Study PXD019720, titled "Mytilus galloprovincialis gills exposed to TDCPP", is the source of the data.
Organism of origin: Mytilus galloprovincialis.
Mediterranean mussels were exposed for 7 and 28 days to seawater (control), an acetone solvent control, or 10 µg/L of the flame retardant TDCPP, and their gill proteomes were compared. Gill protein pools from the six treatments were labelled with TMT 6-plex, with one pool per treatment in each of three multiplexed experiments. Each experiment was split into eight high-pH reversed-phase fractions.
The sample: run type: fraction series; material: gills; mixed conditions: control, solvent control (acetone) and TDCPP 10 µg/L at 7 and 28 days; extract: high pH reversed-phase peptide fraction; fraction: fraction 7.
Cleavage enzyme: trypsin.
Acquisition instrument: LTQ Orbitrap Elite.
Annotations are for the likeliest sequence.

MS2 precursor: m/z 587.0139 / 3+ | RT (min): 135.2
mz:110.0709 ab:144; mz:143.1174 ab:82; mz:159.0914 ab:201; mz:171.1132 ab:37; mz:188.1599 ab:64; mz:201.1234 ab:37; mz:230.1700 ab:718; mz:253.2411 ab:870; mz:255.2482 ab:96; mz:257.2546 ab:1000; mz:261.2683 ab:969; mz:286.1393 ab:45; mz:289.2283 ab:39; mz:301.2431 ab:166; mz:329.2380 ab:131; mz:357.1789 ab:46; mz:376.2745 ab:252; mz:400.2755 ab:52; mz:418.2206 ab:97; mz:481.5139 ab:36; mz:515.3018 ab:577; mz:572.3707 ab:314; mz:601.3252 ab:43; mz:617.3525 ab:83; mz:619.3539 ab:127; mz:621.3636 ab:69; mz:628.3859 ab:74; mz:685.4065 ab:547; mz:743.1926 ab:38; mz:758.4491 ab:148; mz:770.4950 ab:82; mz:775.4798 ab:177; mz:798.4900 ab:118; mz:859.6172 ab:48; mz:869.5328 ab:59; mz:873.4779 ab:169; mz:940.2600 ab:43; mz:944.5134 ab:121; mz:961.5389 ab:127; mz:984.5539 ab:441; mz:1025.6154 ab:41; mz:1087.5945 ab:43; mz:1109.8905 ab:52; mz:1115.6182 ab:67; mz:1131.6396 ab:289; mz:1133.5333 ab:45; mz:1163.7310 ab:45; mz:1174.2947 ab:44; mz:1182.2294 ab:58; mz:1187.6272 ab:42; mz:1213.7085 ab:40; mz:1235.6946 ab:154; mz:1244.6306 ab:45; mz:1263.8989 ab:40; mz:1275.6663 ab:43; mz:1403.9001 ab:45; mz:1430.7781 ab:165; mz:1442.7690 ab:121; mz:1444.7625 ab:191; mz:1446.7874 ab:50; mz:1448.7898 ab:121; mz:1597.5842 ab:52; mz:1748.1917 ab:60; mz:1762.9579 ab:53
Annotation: 376.2745 = y1+ +K[+229.1629]; 775.4798 = y4+ +WGR; 961.5389 = y6+ +AD; 1131.6396 = y8+ +GL; 329.2380 = b1+ +[+229.1629]-V; 400.2755 = b2+ +A; 515.3018 = b3+ +D; 628.3859 = b4+ +I; 685.4065 = b5+ +G; 798.4900 = b6+ +L; 869.5328 = b7+ +A; 984.5539 = b8+ +D; 572.3707 = y3-NH3+; 758.4491 = y4-NH3+; 873.4779 = y5-NH3+; 944.5134 = y6-NH3+; 301.2431 = a1+; 770.4950 = a6+; 286.1393 = internal DIG; 357.1789 = internal ADIG; 159.0914 = imm W; 230.1700 = cleaved tag
Peptide matches:
- [+229.1629]-VADIGLADWGRK[+229.1629] - 99%
Modified residues: a TMT 6/10/11-plex tag on the N-terminus and a TMT 6/10/11-plex tag on K12
Molecular formula: C74[13C]8H133N19[15N]2O21
Calculated mass: 1758.0194 Da
Precursor mass error: +0.3 ppm
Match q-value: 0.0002
Protein match: Adenosylhomocysteinase (MGAL_10B091492, A0A8B6DSL8)
Residues: 9-20
Species: Mytilus galloprovincialis
Observed mass: 1758.020 Da